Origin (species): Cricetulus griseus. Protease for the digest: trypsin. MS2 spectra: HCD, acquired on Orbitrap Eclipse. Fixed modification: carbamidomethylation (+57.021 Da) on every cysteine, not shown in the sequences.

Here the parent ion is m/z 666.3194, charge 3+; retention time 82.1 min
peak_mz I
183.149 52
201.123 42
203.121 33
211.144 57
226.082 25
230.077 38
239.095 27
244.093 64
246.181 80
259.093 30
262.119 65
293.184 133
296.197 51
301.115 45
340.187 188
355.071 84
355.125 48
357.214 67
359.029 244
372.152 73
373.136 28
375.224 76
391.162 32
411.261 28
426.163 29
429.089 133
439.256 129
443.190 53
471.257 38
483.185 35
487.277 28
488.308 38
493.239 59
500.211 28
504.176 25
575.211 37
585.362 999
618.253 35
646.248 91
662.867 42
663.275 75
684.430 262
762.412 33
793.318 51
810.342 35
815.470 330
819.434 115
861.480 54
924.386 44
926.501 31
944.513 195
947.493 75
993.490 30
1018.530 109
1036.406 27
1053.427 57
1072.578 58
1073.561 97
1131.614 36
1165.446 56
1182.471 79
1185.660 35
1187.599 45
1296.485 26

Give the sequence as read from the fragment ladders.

The precursor, m/z 666.3194 with charge state 3+, has neutral mass 1995.936 Da.

y ladder from the C-terminus, baseline water + proton = 19.018:
y2 246.181: +227.163 = tentatively K + V, order unknown
y3 375.224: +129.043 = E
y4 488.308: +113.084 = L/I
y5 585.362: +97.054 = P
y6 684.430: +99.068 = V
y7 815.470: +131.040 = M
y8 944.513: +129.043 = E
y9 1073.561: +129.048 = E
y10 1187.599: +114.038 = N
What remains between the final y ion and the whole peptide (MH+)? 809.34 = a gap of unknown composition

b series read N-terminus first; origin at a proton (1.007):
b 372.152: +371.145 = a gap of unknown composition
b 443.190: +71.038 = A
b 500.211: +57.021 = G
b 663.275: +163.064 = Y
b 810.342: +147.067 = F
b 924.386: +114.044 = N
b 1053.427: +129.041 = E
b 1182.471: +129.044 = E

These steps get as far as <371.145>AGYFNEEMVPLE<227.163>, leaving the gaps open. Leu and Ile weigh the same, so both are written L.

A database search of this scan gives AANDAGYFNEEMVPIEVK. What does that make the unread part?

The gap of 371.145 is AAND, calculated 371.144.
The gap of 227.163 is VK, calculated 227.163.
Total: 1995.925 Da calculated, 1995.936 Da from the precursor.

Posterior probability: 0.99
Explained peaks: internal PI-CO 183.15; internal PI 211.14; internal NE-H2O 226.08; internal ND 230.08; internal NE 244.09; y2 246.18; internal EE 259.09; internal FN 262.12; y5^2+ 293.18; internal AND 301.12; internal PIE 340.19; b4-NH3 355.13; y3-H2O 357.21; b4 372.15; internal NEE 373.14; y3 375.22; internal FNE 391.16; b5-NH3 426.16; internal VPIE 439.26; b5 443.19; b6-NH3 483.19; y4 488.31; b6 500.21; internal NEEM 504.18; y5 585.36; b7-NH3 646.25; b7 663.28; y6 684.43; b8-NH3 793.32; b8 810.34; y7 815.47; b9 924.39; y8-H2O 926.50; y8 944.51; b10-NH3 1036.41; b10 1053.43; y9 1073.56; b11-NH3 1165.45; b11 1182.47; y10 1187.60; b12-NH3 1296.49